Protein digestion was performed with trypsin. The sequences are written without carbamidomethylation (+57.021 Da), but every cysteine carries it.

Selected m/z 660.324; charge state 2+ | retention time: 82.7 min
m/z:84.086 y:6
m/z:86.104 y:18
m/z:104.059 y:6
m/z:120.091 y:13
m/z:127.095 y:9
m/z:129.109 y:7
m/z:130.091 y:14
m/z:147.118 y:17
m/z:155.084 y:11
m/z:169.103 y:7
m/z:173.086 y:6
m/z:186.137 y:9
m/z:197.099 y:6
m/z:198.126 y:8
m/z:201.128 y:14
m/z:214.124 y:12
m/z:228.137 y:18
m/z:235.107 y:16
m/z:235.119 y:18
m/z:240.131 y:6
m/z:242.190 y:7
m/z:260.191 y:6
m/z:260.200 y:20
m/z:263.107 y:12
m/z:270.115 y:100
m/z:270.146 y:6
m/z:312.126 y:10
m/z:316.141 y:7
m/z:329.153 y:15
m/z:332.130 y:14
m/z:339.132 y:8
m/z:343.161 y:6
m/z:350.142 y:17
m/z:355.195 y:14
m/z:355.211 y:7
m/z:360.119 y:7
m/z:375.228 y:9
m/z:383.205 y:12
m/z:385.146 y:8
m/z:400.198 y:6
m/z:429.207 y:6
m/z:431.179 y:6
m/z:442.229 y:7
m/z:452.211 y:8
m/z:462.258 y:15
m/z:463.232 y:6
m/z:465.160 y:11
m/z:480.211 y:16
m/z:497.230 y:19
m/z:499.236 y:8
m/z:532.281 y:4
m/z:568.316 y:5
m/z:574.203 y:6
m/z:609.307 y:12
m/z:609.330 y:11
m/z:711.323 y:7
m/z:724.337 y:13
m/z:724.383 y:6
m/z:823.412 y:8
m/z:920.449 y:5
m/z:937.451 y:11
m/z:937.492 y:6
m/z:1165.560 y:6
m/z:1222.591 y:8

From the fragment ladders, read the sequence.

The neutral mass of the precursor (m/z 660.324, 2+) is 1318.633 Da.

y series, reading in from the C-terminus, initial value water plus a proton (19.018):
y1 147.118: +128.100 = K
y2 260.200: +113.082 = L/I
y3 375.228: +115.028 = D
y4 462.258: +87.030 = S
y5 609.330: +147.072 = F
y6 724.337: +115.007 = D
y7 823.412: +99.075 = V
y8 937.451: +114.039 = N
y10 1165.560: +228.109 = a mass that would fit D + L/I, or E + V, or M + P
y11 1222.591: +57.031 = G
Subtracting the last y ion from MH+: 97.05 = P

Series: b; read from: N-terminus; start: a proton (1.007):
b2 155.084: +154.077 = a mass that would fit G + P
b3 270.115: +115.031 = D
b4 383.205: +113.090 = L/I
b5 497.230: +114.025 = N
b7 711.323: +214.093 = a mass that would fit D + V

The matched peptide reads PGDINVDFSDLK and has a calculated mass of 1318.640 Da. The masses do not tell L from I, so that choice is not read from the ladders.

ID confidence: 99%
Assignments: b3 270.115 | y2 260.200 | b5 497.230 | internal-IN 228.137 | internal-DFS 350.142 | y1 147.118 | b5-NH3 480.211 | internal-FS 235.107 | y4 462.258 | a4 355.195 | y1-NH3 130.091 | internal-DFS-H2O 332.130 | y6 724.337 | b4 383.205 | internal-DF 263.107 | y8 937.451 | b2 155.084 | internal-DFSD 465.160 | y5 609.330 | y3 375.228 | y11 1222.591 | y7 823.412 | b7 711.323 | internal-DINV 442.229 | y2-H2O 242.190 | y10 1165.560 | internal-DIN 343.161 | y8-NH3 920.449